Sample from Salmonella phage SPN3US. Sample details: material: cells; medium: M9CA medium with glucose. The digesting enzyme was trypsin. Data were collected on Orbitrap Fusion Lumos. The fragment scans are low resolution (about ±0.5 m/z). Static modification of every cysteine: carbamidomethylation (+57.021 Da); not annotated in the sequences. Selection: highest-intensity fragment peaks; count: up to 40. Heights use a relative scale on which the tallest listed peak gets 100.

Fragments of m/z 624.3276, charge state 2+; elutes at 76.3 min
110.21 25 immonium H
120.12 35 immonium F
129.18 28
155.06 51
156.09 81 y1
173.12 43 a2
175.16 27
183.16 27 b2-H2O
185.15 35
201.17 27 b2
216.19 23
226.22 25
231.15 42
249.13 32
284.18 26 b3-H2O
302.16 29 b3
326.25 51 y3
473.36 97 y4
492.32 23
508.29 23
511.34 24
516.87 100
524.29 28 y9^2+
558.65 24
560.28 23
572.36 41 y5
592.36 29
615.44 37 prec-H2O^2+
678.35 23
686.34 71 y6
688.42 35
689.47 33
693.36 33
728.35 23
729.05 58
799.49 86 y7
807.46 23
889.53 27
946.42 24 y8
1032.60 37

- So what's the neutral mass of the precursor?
  The expression (m/z − 1.00728) × 2 evaluates to 1246.641 Da.

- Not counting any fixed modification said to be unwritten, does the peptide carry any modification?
  Yes, this peptide carries oxidation on M4.

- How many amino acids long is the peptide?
  11 residues in total.

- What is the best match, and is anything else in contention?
  1. LSTM(+15.99)LNVFGLH	very strong, 99%

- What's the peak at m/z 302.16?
  m/z 302.16, ion b3, the first 3 residues (LST), charge 1+.